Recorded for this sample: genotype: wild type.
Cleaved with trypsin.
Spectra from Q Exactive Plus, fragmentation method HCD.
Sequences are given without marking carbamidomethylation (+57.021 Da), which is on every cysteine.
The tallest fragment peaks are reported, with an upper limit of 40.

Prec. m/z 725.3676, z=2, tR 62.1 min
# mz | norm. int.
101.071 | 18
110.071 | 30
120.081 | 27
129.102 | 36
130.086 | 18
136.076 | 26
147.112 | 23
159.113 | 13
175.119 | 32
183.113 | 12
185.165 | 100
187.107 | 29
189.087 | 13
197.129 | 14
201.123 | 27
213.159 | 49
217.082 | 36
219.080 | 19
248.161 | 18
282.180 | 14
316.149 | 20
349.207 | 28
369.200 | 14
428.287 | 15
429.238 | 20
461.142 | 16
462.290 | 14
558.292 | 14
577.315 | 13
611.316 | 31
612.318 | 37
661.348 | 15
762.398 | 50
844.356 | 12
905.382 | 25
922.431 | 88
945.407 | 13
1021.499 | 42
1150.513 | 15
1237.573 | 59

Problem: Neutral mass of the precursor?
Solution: That works out to 1448.721 Da: (m/z − 1.00728) × 2.

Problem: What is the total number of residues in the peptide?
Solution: Residue count: 13.

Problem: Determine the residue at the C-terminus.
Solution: The residue is lysine (K).

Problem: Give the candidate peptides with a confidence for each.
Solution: {"VLSEVCGQDITTK": "99%"}

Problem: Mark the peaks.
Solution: 101.071 is Imm-Q, 129.102 is y1-H2O, 130.086 is y1-NH3, 147.112 is y1, 183.113 is internal LS-H2O, 185.165 is a2, 189.087 is internal SE-CO, 201.123 is internal LS, 213.159 is b2, 217.082 is internal SE, 248.161 is y2, 282.180 is b3-H2O, 316.149 is internal SEV, 349.207 is y3, 429.238 is b4, 461.142 is internal CGQD, 462.290 is y4, 577.315 is y5, 762.398 is y7, 922.431 is y8, 1021.499 is y9, 1237.573 is y11

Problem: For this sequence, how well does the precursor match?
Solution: The expected m/z is 725.3663, making the error +1.8 ppm.

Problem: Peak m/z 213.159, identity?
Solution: That peak, m/z 213.159, is b2: the first 2 residues (VL), charge 1+.